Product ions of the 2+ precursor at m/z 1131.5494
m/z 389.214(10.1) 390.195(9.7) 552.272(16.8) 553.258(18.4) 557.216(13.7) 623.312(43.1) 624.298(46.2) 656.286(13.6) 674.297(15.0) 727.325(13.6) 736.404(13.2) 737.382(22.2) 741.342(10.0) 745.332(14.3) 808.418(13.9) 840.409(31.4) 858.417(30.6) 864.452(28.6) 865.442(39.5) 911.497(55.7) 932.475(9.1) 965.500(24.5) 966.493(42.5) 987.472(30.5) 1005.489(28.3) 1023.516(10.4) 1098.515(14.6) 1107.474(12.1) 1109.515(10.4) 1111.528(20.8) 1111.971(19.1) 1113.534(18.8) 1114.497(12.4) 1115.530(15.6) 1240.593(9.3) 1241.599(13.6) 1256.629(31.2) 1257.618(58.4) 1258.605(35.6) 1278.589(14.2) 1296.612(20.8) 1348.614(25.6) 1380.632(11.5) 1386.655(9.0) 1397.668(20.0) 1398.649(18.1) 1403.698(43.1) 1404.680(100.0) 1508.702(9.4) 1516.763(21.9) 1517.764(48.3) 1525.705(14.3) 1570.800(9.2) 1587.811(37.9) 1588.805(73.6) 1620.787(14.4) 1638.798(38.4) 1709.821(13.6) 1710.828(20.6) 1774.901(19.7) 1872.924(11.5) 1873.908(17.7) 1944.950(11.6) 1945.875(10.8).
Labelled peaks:
| m/z | ion |
|---|---|
| 390.195 | y4 |
| 553.258 | y5 |
| 624.298 | y6 |
| 737.382 | y7 |
| 808.418 | y8 |
| 865.442 | y9 |
| 966.493 | y10 |
| 1257.618 | y12 |
| 1404.680 | y13 |
| 1517.764 | y14 |
| 1588.805 | y15 |
| 1774.901 | y17 |
| 1023.516 | y20^2 |
| 674.297 | b7 |
| 745.332 | b8 |
| 858.417 | b9 |
| 1005.489 | b10 |
| 1296.612 | b12 |
| 1397.668 | b13 |
| 1525.705 | b15 |
| 1638.798 | b16 |
| 1709.821 | b17 |
| 1872.924 | b18 |
| 1111.528 | y11-H2O |
| 1240.593 | y12-NH3 |
| 1386.655 | y13-H2O |
| 1570.800 | y15-H2O |
| 557.216 | b6-H2O |
| 656.286 | b7-H2O |
| 727.325 | b8-H2O |
| 840.409 | b9-H2O |
| 987.472 | b10-H2O |
| 1115.530 | b11-H2O |
| 1278.589 | b12-H2O |
| 1380.632 | b13-NH3 |
| 1508.702 | b15-NH3 |
| 1620.787 | b16-H2O |
| 1241.599 | y12-NH3 isotope |
| 1710.828 | b17 isotope |
Possible identities: {"TDGDVSVALFQYTGAIAYAN[Deamidated]GK": "85%"}
Theoretical neutral mass: 2261.0852 Da; Intensity explained: 64%; Bond coverage: 13 of 21; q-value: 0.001; Observed mass: 2261.084 Da; Order not fixed by the main ion series: T1-D2, G3-V5, S6-V7, Q11-Y12, A19-K22

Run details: Digestion of the proteins employed trypsin. The fragmentation method was CID, and the measurements were made on LTQ Orbitrap Velos.